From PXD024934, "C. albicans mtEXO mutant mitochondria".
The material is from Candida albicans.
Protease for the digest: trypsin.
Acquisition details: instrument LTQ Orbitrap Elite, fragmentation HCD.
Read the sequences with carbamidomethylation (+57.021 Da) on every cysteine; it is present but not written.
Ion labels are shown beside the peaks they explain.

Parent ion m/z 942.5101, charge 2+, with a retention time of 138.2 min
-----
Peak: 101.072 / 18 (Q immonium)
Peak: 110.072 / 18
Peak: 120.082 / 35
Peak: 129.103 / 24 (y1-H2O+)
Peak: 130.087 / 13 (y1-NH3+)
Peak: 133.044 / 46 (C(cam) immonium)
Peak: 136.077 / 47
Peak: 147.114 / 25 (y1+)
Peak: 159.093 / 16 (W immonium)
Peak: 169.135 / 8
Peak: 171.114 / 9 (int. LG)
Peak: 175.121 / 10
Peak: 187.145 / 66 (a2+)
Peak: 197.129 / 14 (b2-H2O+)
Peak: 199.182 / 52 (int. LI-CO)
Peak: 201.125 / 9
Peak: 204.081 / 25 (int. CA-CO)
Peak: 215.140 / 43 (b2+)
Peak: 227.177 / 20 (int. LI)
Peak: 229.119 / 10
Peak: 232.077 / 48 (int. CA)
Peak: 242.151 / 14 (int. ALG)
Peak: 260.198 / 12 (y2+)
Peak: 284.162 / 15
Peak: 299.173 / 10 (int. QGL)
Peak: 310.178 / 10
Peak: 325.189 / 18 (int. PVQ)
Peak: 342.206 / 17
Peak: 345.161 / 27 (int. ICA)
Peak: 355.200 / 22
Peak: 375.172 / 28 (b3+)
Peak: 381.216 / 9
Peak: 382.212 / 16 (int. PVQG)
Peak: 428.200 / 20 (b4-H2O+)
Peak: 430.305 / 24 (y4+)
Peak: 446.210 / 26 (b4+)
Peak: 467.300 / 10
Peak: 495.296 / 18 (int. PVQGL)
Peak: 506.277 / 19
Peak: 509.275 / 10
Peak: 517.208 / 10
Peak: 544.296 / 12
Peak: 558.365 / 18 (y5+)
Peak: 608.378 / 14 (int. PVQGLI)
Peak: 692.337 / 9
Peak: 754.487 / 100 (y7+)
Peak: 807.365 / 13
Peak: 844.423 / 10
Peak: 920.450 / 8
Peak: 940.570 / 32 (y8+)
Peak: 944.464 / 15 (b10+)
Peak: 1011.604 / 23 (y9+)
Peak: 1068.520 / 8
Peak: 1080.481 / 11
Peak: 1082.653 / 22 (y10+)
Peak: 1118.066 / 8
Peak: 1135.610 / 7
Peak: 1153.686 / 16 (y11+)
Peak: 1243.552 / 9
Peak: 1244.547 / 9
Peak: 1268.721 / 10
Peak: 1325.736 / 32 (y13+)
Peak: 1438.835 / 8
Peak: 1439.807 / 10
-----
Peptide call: TICALGDAAAWPVQGLIK
P(correct): 0.99
Monoisotopic mass: 1882.9975 Da; Mass error: +4.3 ppm; Intensity explained: 70%; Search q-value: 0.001; Protein: NADH dehydrogenase [ubiquinone] flavoprotein 1, mitochondrial (NDH51, Q59TD5); Protein positions: 425-442; Protein's organism: Candida albicans; Precursor neutral mass: 1883.006 Da